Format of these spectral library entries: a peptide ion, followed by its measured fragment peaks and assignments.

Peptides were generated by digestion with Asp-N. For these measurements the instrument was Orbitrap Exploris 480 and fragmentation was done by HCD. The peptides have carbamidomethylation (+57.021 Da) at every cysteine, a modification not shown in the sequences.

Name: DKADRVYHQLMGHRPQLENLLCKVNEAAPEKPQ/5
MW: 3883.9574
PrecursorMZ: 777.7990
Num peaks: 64
129.102 79
133.044 21 imm. C(cam)
147.077 18 y1
215.139 23
227.103 31 b2-NH3
244.129 100 b2
289.133 17 int CK
355.198 42 y3-NH3
372.223 17 y3
479.249 15
493.247 38 b8^2
501.759 18
557.275 23 b9^2
598.320 81 y5
613.815 17 b10^2
621.304 12
669.361 23 y6
679.340 12 b11^2
719.632 22
719.880 17
721.874 20
722.623 15
725.709 19 b18^3
726.378 28
740.397 21 y7
748.786 14
755.397 13
756.597 12
760.896 16
763.718 27 b19^3
764.051 53 b19^3 iso1
767.926 16
774.182 16
774.396 45 prec-NH3^5
774.597 38 prec-NH3^5 iso1
774.792 21 prec-NH3^5 iso2
774.995 18 prec-NH3^5 iso3
792.079 13
800.905 14
801.414 37 b20^3
801.746 64 b20^3 iso1
818.410 14
823.176 13
839.104 19 b21^3
843.441 16 y22^3
848.428 13 b7
871.491 14
883.102 15
887.118 18 y23^3
887.459 39 y23^3 iso1
911.716 23
924.820 27 y24^3
966.009 35
983.487 36 y9
985.487 21 b8
1045.043 19
1082.549 15 y10
1090.878 21
1096.569 14 b28^3
1145.566 13
1172.251 15
1201.606 18 b20^2
1258.165 17 b21^2
1724.649 12
Assignment confidence: very high